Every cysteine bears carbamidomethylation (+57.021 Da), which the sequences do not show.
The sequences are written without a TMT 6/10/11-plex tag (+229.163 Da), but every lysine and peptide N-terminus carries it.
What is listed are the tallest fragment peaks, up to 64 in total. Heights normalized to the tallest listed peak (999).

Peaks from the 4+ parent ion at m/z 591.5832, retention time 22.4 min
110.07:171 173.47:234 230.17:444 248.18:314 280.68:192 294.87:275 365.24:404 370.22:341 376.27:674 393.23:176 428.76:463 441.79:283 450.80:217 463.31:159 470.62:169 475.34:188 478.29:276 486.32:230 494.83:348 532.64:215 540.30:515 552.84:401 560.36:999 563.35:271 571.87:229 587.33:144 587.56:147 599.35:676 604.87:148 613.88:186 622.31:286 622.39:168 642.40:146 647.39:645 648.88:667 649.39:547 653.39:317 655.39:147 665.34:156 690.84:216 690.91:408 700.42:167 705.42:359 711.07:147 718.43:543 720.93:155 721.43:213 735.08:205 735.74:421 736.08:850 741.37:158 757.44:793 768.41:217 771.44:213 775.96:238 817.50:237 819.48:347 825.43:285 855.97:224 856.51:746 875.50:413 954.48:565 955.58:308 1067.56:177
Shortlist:
1. YFLN[+0.9840]GELVAEDKPRPR	confident
Modifications: deamidation on N4
Calculated monoisotopic mass: 2362.3051 Da
Cleavages seen: 9 of 15
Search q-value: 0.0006
Source protein: NAD-independent histone deacetylase-like protein (CTHT_0024130, G0S5A6)
Neutral mass: 2362.304 Da
Residues whose order the peaks leave open: A9-D11, K12-R16
Interpreted peaks:
230.17,tag ion
294.87,y5^3
365.24,a1
393.23,b1
441.79,y5^2
470.62,y10^3
532.64,y12^3
540.30,b2
599.35,y8^2
648.88,y9^2
653.39,b3
705.42,y10^2
768.41,b4
825.43,b5
855.97,y13^2
954.48,b6
1067.56,b7

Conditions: Material from Thermochaetoides thermophila was analysed. Digestion enzyme: trypsin. Precursors were fragmented using HCD; instrument: Q Exactive Plus.